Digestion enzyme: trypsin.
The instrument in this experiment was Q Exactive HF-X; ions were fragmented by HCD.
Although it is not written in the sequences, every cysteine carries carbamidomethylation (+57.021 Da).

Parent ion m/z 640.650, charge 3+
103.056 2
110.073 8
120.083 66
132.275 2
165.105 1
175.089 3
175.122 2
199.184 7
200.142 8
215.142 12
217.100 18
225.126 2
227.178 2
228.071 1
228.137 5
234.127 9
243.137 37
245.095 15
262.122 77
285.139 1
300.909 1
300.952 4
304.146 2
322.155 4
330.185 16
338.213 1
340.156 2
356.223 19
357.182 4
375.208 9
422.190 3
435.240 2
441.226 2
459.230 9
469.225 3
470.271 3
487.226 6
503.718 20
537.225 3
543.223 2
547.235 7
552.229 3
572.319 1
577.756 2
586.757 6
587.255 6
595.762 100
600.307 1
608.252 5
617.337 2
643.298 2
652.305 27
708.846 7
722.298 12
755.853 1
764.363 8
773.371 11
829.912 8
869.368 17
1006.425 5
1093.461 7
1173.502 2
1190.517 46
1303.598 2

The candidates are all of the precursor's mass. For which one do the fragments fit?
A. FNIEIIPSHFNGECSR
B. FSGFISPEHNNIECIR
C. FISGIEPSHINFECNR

A.

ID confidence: 99%
Interpreted peaks:
110.073	imm. H
120.083	imm. F
175.122	y1
199.184	internal II-CO
200.142	internal NI-CO
215.142	internal IE-CO
225.126	internal IE-H2O
227.178	internal II
228.137	internal NI
234.127	a2
243.137	internal IE
245.095	b2-NH3
262.122	b2
285.139	internal HF
304.146	internal PSH-H2O
322.155	internal PSH
338.213	internal IEI-H2O
356.223	internal IEI
357.182	internal NIE
375.208	b3
422.190	y3
435.240	internal IPSH
469.225	internal PSHF
487.226	b4-NH3
503.718	y8++
547.235	y9++
586.757	y10-H2O++
587.255	y10-H2O++ isotope
595.762	y10++
600.307	b5-NH3
608.252	y5
617.337	b5
643.298	y11-H2O++
652.305	y11++
708.846	y12++
722.298	y6
764.363	y13-H2O++
773.371	y13++
829.912	y14++
869.368	y7
1006.425	y8
1093.461	y9
1190.517	y10
1303.598	y11